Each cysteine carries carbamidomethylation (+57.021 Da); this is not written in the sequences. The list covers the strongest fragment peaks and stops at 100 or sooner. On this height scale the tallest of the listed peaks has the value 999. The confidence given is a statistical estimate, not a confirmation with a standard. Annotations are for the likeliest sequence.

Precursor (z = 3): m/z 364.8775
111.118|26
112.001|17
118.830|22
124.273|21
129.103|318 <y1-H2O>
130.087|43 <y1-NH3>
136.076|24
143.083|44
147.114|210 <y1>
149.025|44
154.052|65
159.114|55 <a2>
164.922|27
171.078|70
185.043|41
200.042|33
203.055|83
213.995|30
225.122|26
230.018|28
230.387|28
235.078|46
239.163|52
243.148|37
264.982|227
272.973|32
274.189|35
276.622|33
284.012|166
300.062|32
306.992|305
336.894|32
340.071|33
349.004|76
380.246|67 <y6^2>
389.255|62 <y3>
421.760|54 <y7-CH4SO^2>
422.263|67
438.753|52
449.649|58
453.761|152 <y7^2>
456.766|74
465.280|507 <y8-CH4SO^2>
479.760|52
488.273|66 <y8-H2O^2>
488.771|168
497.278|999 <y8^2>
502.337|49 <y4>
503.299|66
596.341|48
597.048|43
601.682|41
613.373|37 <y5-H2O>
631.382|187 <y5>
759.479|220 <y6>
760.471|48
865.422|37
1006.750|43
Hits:
- VSM[Oxidation]KELNKK | 99%
Modifications: oxidation on M3; Matched intensity: 54%; Bonds covered: 7 of 8; Protein match: Protein delta homolog 1 (DLK1, P80370); Location: 287-295; Taxon: Homo sapiens; Measured neutral mass: 1091.611 Da; Stretches of unproven order: N7-K8

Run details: Origin (species): Homo sapiens. Protease: trypsin. Method used for fragmentation: HCD.